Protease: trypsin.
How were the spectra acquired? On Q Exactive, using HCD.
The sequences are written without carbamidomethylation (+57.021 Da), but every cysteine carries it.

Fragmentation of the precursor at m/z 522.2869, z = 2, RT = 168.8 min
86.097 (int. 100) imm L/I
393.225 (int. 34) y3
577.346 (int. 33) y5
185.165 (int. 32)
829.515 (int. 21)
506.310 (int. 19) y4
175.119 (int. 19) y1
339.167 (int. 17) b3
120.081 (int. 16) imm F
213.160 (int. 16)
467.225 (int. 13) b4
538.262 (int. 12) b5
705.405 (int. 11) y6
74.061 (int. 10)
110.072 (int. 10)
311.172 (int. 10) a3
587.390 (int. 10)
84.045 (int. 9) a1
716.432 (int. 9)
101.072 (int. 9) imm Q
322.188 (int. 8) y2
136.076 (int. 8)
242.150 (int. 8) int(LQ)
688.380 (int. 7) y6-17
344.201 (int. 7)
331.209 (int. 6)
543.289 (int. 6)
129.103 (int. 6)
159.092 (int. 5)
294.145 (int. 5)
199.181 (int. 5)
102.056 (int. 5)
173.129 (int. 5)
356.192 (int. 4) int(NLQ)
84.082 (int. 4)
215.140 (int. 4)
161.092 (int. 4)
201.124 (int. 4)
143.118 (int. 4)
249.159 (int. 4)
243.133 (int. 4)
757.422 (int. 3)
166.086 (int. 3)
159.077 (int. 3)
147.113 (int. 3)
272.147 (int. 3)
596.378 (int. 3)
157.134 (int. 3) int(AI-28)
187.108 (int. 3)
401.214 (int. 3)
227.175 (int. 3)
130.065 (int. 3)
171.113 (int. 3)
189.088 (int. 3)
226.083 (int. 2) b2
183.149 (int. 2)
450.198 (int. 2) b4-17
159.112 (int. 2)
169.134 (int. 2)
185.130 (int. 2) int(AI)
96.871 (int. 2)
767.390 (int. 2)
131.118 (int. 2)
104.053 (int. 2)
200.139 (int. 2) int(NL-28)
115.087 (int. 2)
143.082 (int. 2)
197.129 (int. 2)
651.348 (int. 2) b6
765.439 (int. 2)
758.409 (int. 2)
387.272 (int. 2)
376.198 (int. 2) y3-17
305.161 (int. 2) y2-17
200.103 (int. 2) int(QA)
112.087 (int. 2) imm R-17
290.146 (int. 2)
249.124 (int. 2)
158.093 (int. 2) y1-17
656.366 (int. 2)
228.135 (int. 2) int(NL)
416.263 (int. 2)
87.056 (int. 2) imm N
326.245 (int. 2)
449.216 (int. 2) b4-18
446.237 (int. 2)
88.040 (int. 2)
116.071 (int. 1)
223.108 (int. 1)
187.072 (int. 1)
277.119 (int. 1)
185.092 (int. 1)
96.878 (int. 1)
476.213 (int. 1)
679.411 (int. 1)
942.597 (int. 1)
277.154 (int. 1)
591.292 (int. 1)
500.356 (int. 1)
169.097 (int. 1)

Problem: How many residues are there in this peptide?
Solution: It contains 9 residues.

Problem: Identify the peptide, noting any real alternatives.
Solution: (-17.03)-QNLQAIAFR (0.99)

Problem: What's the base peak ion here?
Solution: m/z 86.097 is imm L/I: the immonium ion of leucine or isoleucine.

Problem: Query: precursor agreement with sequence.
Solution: The calculated m/z comes out at 522.2853, for an error of +3.1 ppm.

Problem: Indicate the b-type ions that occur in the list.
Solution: b2, b3, b4, b5 and b6.